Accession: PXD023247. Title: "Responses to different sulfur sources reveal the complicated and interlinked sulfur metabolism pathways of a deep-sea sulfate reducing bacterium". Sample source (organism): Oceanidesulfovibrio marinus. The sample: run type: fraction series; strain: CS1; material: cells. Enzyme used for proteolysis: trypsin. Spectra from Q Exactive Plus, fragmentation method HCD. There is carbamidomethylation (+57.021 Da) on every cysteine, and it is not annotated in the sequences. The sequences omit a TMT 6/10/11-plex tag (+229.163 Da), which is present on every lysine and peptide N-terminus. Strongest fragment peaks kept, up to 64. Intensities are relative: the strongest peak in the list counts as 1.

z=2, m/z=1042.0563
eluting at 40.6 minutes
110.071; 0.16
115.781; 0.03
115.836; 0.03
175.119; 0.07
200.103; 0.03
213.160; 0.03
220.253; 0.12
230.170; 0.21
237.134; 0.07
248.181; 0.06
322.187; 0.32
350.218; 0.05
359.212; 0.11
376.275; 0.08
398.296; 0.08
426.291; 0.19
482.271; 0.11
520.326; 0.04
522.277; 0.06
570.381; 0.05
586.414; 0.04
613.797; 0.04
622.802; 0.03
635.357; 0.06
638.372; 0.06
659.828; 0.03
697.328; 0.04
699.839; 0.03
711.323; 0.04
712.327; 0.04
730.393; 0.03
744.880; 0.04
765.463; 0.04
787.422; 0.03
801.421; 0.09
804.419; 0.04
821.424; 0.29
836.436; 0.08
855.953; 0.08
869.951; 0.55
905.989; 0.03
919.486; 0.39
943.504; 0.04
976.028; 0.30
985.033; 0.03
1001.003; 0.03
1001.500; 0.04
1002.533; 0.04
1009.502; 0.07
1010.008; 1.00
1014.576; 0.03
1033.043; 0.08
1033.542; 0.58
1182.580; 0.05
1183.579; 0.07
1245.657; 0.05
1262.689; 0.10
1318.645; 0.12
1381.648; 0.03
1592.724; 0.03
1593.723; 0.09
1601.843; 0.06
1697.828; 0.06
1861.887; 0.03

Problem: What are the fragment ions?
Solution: y4 482.271; y7 +AVI 765.463; y11 1262.689; b1 +E 359.212; b2 +Y 522.277; b3 +L 635.357; b5 +AD 821.424; b9 1318.645; b9^2 659.828; b11^2 +AV 744.880; b12 +I 1601.843; b12^2 801.421; b13^2 +H 869.951; b14^2 +V 919.486; b15^2 +L 976.028; y11-NH3 1245.657; precursor-H2O^2 1033.043; precursor-NH3^2 1033.542; internal VI 213.160; internal HV 237.134; internal VIH 350.218; H immonium 110.071; cleaved tag 230.170

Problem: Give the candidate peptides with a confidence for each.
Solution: EYLADERPDAVIHVLN - 99%

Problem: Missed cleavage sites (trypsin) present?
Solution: None.

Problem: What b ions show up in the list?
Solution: b1, b2, b3, b5, b9, b11, b12, b13, b14 and b15.

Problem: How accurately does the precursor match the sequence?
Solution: The theoretical m/z is 1042.0547, which gives an error of +1.5 ppm.

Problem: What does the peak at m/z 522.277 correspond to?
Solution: That peak, m/z 522.277, is b2: the first 2 residues (EY), charge 1+.